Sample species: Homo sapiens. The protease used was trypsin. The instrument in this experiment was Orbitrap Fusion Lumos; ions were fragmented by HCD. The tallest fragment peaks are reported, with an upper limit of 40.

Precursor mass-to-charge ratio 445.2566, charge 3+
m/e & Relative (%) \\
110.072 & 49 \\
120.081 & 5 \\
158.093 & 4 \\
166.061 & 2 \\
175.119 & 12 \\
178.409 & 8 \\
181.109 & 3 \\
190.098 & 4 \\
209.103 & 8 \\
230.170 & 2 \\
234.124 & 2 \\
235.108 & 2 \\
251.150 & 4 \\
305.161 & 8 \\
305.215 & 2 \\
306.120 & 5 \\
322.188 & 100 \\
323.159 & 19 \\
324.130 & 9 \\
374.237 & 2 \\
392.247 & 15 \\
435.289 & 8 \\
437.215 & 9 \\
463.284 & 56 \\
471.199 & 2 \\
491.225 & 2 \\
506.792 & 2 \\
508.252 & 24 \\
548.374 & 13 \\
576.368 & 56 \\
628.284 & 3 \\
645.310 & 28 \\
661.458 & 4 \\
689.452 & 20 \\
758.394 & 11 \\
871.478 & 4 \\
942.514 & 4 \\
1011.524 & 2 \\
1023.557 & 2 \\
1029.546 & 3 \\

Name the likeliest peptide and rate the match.
(tmtpro)-SALLHADFR
Confidence: confident

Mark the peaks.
[(175.119, "y1"), (322.188, "y2"), (437.215, "y3"), (508.252, "y4"), (645.310, "y5"), (323.159, "y5^2+"), (758.394, "y6"), (871.478, "y7"), (942.514, "y8"), (392.247, "b1"), (463.284, "b2"), (576.368, "b3"), (689.452, "b4"), (506.792, "b7^2+"), (158.093, "y1-NH3"), (305.161, "y2-NH3"), (491.225, "y4-NH3"), (628.284, "y5-NH3"), (435.289, "a2"), (548.374, "a3"), (661.458, "a4"), (181.109, "int HA-CO"), (209.103, "int HA"), (251.150, "int LH"), (324.130, "int HAD"), (471.199, "int HADF"), (110.072, "imm H"), (120.081, "imm F"), (305.215, "tag ion")]

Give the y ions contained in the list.
y1, y2, y3, y4, y5, y6, y7 and y8.

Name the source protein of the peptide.
tRNA (guanine(26)-N(2))-dimethyltransferase (TRMT1, Q9NXH9), residues 467 to 475.

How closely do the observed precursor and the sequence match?
The m/z should be 445.2564 in theory, so the error is +0.4 ppm.